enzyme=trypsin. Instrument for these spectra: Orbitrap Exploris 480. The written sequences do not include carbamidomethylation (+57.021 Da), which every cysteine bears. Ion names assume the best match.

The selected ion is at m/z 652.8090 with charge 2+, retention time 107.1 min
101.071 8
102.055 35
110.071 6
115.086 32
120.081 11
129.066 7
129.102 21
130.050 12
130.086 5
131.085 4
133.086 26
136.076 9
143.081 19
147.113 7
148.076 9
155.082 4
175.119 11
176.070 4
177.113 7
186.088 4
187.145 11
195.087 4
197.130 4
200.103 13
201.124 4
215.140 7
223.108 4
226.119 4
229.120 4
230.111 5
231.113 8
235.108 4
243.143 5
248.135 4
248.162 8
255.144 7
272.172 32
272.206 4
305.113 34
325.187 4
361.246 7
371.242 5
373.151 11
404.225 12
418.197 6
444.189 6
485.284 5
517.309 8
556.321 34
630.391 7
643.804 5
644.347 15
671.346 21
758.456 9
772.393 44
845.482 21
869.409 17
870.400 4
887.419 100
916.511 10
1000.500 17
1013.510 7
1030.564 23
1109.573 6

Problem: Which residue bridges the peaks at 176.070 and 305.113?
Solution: The peaks are 129.043 apart, matching glutamate (E) with residue mass 129.043.

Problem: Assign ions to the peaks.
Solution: 102.06 (imm(E)); 120.08 (imm(F)); 148.08 (a1); 175.12 (y1); 176.07 (b1); 186.09 (internal-AN); 197.13 (internal-VP); 201.12 (internal-ID-CO); 229.12 (internal-ID); 255.14 (y2-NH3); 272.17 (y2); 305.11 (b2); 371.24 (y3); 418.20 (b3); 485.28 (y4); 556.32 (y5); 643.80 (p-H2O²⁺); 671.35 (y6); 772.39 (y7); 869.41 (y8-H2O); 870.40 (y8-NH3); 887.42 (y8); 1000.50 (y9)

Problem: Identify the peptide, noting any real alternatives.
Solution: (+27.99)-FEIDTDANVPR, strong

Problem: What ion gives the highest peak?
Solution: Ion: y8. m/z: 887.419. Corresponds to the last 8 residues (DTDANVPR), charge 1+.

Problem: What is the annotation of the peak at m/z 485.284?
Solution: The signal at m/z 485.284 corresponds to y4, namely the last 4 residues (NVPR), charge 1+.

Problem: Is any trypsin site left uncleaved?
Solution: The peptide contains none.